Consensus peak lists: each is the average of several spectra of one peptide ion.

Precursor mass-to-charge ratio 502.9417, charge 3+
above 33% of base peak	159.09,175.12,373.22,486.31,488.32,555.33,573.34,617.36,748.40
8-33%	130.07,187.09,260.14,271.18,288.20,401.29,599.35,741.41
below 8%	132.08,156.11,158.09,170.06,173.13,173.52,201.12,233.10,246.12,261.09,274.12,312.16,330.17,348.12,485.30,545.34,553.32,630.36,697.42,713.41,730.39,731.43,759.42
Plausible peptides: {"[+144.1021]-DLLSWMESIIR": 0.99}
Mods: an iTRAQ 4-plex tag on the N-terminus | Molecular formula: C65[13C]3H111N16[15N]O19S | Explained intensity: 90% | Backbone bonds with an ion: 10 of 10 | Residues the ladder does not order: none
Interpreted peaks: y1-17 158.09 | imm W 159.09 | internal-LS-28 173.13 | y1 175.12 | internal-LS 201.12 | internal-ME-28 233.10 | internal-SW-28 246.12 | b1 260.14 | internal-ME 261.09 | y2-17 271.18 | internal-SW 274.12 | y2 288.20 | internal-ESI-18 312.16 | internal-ESI 330.17 | internal-MES 348.12 | b2 373.22 | y3 401.29 | b3 486.31 | y4 488.32 | a4 545.34 | b4-18 555.33 | b4 573.34 | y5-18 599.35 | y5 617.36 | y6-18 730.39 | a5 731.43 | b5-18 741.41 | y6 748.40 | b5 759.42

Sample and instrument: The sample was sourced from Plasmodium falciparum. Fragmentation: HCD.